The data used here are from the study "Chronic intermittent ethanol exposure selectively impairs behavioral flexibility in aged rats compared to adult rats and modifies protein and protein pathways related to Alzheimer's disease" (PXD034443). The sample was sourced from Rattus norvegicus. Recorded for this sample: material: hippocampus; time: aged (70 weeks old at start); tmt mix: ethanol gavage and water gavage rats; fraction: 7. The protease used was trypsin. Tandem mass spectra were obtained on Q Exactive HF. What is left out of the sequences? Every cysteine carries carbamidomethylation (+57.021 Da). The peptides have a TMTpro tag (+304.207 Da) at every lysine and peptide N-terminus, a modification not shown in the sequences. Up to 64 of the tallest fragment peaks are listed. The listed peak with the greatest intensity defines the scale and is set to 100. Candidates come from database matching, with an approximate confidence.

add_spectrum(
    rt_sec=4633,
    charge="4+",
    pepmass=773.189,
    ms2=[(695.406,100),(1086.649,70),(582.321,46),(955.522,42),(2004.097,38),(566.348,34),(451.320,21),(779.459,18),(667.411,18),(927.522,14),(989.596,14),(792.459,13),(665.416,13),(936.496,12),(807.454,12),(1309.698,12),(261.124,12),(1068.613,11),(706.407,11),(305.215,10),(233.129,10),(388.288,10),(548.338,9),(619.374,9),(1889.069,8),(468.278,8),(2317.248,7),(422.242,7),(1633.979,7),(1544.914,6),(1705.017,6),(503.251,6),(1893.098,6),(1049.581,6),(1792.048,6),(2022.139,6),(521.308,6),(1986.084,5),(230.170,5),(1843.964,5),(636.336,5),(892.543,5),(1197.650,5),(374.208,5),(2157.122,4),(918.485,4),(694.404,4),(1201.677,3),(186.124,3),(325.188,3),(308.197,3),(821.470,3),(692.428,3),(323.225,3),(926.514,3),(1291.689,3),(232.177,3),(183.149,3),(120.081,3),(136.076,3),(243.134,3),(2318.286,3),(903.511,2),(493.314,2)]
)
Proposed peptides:
  YNIPYIETSAKDPPLNVDK (0.99)
Modifications: only the fixed ones
Chemical formula: C123[13C]21H228N26[15N]6O41
Theoretical neutral mass: 3088.7266 Da
Bonds covered: 18 of 18
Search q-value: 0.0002
Source protein: Ras-related protein M-Ras (Mras, P97538)
Position in protein: 148-166
Neutral mass: 3088.727 Da
What each peak is:
136.076	Y immonium
233.129	int PY-CO
243.134	int IE
261.124	int PY
305.215	cleaved tag
308.197	int PPL
325.188	int NIP
374.208	int IPY
422.242	int PPLN
451.320	y1
468.278	b1
503.251	int PYIE
521.308	int PPLNV
548.338	y2-H2O
566.348	y2
582.321	b2
619.374	int AKD
636.336	int PPLNVD
665.416	y3
667.411	a3
692.428	int TSAK
695.406	b3
706.407	int SAKD
779.459	y4
792.459	b4
892.543	y5
927.522	a5
955.522	b5
989.596	y6
1068.613	b6
1086.649	y7
1197.650	b7
1201.677	y8
1633.979	y9
1705.017	y10
1792.048	y11
1889.069	b11
1893.098	y12
1986.084	b12-H2O
2004.097	b12
2022.139	y13